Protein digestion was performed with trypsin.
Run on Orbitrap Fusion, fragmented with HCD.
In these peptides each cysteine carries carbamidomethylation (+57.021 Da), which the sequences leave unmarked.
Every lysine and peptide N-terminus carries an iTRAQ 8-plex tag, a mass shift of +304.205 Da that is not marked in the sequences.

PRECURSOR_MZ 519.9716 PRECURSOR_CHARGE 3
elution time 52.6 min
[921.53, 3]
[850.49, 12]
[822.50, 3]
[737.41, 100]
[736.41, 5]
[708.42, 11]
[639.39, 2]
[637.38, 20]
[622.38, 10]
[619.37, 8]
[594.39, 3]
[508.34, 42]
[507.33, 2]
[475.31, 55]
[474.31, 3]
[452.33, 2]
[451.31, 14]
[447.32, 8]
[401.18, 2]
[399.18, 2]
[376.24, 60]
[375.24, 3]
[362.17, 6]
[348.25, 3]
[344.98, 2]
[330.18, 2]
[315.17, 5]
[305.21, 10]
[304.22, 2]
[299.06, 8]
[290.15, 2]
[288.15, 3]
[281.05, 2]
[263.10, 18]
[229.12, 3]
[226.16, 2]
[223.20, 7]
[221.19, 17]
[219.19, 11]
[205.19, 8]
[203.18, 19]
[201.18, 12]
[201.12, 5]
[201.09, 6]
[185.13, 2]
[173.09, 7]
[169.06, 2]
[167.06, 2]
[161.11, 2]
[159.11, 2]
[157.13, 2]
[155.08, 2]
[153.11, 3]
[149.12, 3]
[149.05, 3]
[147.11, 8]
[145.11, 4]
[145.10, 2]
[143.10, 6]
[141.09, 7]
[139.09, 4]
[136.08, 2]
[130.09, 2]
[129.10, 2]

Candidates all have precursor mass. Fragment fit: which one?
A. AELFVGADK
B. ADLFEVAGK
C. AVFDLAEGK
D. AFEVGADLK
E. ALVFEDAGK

Selected: C, AVFDLAEGK. Matches among the b and y ions: 5 for A, 4 for B, 11 for C, 3 for D and 4 for E.

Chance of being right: 0.99
Fragment ions: 157.13 -> LA-CO internal; 173.09 -> AE-CO internal; 185.13 -> LA internal; 201.09 -> AE internal; 201.12 -> DL-CO internal; 226.16 -> y1++; 229.12 -> DL internal; 263.10 -> FD internal; 348.25 -> a1; 362.17 -> VFD internal; 376.24 -> b1; 447.32 -> a2; 451.31 -> y1; 475.31 -> b2; 508.34 -> y2; 594.39 -> a3; 619.37 -> y3-H2O; 622.38 -> b3; 637.38 -> y3; 708.42 -> y4; 737.41 -> b4; 822.50 -> a5; 850.49 -> b5; 921.53 -> b6